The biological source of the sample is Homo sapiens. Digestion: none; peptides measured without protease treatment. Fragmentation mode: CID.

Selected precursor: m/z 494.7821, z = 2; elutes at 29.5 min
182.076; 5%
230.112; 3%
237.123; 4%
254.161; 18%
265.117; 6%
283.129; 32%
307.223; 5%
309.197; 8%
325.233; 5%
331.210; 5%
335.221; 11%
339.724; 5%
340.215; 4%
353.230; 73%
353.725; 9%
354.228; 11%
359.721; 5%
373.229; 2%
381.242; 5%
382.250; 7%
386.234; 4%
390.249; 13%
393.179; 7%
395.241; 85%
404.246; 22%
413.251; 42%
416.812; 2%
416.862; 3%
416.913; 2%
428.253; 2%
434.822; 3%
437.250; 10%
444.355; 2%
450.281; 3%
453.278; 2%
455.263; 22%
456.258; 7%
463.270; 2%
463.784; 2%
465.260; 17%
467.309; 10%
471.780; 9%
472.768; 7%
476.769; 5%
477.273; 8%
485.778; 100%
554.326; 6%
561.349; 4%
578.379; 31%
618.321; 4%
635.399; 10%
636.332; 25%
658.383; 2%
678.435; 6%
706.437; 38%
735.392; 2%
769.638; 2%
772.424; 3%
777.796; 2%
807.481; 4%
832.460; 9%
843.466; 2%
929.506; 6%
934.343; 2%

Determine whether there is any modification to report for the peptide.
No.

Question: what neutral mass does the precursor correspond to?
The m/z less the proton mass (1.00728), all multiplied by 2, is 987.550 Da.

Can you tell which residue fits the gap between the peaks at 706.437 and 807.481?
The gap is 101.044, which matches threonine (T), residue mass 101.048.

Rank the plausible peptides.
RPVPKGATY (prob. 0.99)

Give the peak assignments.
parent-H2O^2 485.778; b8-H2O^2 395.241; b3 353.230; b7 706.437; y2 283.129; b5 578.379; y6 636.332; int. PKGAT 455.263; b8^2 404.246; b2 254.161; b3-H2O 335.221; b6 635.399; b7^2 353.725; y8 832.460; b6-H2O^2 309.197; y4-H2O 393.179; y2-H2O 265.117; a3 325.233; b5-NH3 561.349; y6-H2O 618.321; b8 807.481; b4 450.281; int. GAT 230.112

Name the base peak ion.
The peak at m/z 485.778 is assigned to parent-H2O^2, which represents the whole peptide after loss of water.

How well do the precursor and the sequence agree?
Calculated m/z 494.7824 implies an error of -0.5 ppm.

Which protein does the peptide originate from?
Large ribosomal subunit protein eL15 (RPL15, P61313), residues 73 to 81.

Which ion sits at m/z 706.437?
m/z 706.437 corresponds to b7, i.e. the first 7 residues (RPVPKGA), charge 1+.